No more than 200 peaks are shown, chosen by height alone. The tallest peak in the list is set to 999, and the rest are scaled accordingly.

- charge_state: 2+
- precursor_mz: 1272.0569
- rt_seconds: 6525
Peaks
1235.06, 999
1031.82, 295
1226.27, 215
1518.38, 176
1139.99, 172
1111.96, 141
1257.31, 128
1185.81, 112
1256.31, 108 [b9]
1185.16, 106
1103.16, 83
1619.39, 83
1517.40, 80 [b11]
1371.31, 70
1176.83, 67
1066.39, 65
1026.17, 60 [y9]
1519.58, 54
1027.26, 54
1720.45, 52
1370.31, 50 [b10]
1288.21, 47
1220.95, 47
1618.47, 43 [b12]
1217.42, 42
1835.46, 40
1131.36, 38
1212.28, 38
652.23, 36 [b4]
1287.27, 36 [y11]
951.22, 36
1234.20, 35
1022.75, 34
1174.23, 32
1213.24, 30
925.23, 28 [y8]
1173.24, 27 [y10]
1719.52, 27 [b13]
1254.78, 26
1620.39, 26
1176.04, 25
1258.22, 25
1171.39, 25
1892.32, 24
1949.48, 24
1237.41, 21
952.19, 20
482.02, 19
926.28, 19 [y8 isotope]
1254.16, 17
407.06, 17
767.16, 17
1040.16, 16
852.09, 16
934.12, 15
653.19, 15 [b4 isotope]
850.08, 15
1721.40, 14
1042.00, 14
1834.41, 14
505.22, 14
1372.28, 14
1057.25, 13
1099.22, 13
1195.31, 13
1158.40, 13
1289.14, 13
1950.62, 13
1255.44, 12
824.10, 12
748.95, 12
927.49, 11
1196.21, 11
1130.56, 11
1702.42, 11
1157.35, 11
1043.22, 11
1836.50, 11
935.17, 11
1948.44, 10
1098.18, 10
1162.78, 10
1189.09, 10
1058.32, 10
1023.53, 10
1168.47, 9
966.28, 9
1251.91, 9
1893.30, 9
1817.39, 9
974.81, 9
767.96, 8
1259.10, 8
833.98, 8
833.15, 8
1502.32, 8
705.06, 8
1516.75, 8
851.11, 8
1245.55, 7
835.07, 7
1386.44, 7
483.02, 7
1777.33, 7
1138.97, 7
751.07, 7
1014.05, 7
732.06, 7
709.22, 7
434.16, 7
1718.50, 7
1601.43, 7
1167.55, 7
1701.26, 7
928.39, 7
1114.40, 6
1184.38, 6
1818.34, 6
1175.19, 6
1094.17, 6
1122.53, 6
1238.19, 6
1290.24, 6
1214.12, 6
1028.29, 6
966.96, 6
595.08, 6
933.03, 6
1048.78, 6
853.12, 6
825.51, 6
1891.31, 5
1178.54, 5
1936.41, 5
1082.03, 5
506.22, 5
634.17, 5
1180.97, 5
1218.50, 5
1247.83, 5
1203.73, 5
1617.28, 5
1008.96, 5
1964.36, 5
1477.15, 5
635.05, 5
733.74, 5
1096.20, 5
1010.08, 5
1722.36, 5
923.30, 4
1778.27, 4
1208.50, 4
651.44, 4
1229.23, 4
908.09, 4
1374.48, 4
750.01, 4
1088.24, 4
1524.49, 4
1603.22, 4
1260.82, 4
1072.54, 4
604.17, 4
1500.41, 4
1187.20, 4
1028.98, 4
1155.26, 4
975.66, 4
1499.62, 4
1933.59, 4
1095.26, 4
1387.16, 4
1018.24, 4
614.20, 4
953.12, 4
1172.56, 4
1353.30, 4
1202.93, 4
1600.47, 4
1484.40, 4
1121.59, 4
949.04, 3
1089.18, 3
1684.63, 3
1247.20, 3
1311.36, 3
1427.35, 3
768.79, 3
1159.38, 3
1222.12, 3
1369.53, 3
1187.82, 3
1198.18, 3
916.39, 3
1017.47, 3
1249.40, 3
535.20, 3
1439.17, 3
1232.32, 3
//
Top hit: (tmt)-GFAFDC(cam)DDVNFTTDNLC(cam)FVG - fairly confident, 90%
Modified residues: a TMT 6/10/11-plex tag on the N-terminus, carbamidomethylation on C6 and carbamidomethylation on C17; Molecular formula: C109[13C]4H160N25[15N]O37S2; Calculated mass: 2542.0984 Da; Precursor error: +0.3 ppm; Matched intensity: 10%; Protein match: Sodium/potassium-transporting ATPase subunit alpha-3 (Atp1a3, Q6PIC6); Organism: Mus musculus; Cleavage: one end was not made by the enzyme; Order not shown by the fragments: G1-F4, D5-V9, D14-G20

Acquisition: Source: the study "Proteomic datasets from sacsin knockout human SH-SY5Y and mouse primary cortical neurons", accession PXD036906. Material from Mus musculus was analysed. Enzyme used for proteolysis: trypsin. Method used for fragmentation: CID. The fragment scans are low resolution (about ±0.5 m/z).